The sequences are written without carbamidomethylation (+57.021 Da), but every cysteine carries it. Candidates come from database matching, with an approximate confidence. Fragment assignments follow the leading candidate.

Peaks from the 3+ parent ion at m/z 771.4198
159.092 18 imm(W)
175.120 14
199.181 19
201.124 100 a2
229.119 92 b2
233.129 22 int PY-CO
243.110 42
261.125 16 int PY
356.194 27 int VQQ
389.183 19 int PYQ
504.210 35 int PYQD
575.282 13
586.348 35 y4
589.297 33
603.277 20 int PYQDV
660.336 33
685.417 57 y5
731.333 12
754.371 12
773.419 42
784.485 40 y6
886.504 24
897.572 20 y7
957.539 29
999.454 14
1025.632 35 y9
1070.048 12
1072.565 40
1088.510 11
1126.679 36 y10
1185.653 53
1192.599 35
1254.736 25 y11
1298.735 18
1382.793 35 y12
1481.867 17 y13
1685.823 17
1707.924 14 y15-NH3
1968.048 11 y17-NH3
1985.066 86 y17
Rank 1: DLVPYQDVQQTGALVVWRPK, probability 99%
Mods: none
Formula: C106H166N28O30
Calculated monoisotopic mass: 2311.2325 Da
Matched intensity: 62%
Bond coverage: 11 of 19
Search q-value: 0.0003
Source protein: Heat shock protein HspR (hspR2, A0ABY3Z4Y1)
Protein's organism: Streptomyces rimosus
Order not fixed by the main ion series: D1-L2, P4-D7, G12-A13, W17-K20

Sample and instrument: Sample origin: Streptomyces rimosus subsp. rimosus. Experimental condition: material: cells. Peptides were produced with trypsin as the protease. Run on Q Exactive HF. The peak lists were processed by MaxQuant, which moves fragments of known charge to their 1+ m/z.